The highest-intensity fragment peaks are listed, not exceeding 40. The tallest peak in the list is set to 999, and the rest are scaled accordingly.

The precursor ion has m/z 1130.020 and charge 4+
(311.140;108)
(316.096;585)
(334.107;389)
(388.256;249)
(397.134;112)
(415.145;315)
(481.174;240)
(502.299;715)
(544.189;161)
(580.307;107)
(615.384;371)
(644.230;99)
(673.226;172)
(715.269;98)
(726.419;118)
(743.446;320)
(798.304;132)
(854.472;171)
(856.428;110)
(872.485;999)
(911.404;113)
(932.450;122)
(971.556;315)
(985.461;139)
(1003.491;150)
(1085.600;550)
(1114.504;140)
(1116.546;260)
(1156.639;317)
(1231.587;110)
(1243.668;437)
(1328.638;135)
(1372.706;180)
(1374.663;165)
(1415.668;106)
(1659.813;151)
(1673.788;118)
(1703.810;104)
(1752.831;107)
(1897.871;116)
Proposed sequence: DSMFYATLEEAIDAAREEFLANNPDSDEESANVEQLNIQK
How sure: fairly confident
Could also be: none
Mods: none
Calculated monoisotopic mass: 4516.0500 Da
Backbone bonds with an ion: 15 of 39
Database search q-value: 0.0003
Measured neutral mass: 4516.051 Da
Fragment matches:
(311.140;108) "FY internal"
(316.096;585) "b3-H2O"
(334.107;389) "b3"
(388.256;249) "y3"
(397.134;112) "none"
(415.145;315) "PDSD internal"
(481.174;240) "b4"
(502.299;715) "y4"
(544.189;161) "PDSDE internal"
(580.307;107) "none"
(615.384;371) "y5"
(644.230;99) "b5"
(673.226;172) "none"
(715.269;98) "b6"
(726.419;118) "y6-NH3"
(743.446;320) "y6"
(798.304;132) "b7-H2O"
(854.472;171) "y7-H2O"
(856.428;110) "none"
(872.485;999) "y7"
(911.404;113) "b8-H2O"
(932.450;122) "none"
(971.556;315) "y8"
(985.461;139) "none"
(1003.491;150) "none"
(1085.600;550) "y9"
(1114.504;140) "none"
(1116.546;260) "none"
(1156.639;317) "y10"
(1231.587;110) "none"
(1243.668;437) "y11"
(1328.638;135) "none"
(1372.706;180) "y12"
(1374.663;165) "none"
(1415.668;106) "none"
(1659.813;151) "none"
(1673.788;118) "none"
(1703.810;104) "y15"
(1752.831;107) "none"
(1897.871;116) "y17-H2O"

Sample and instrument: Cleavage enzyme: trypsin.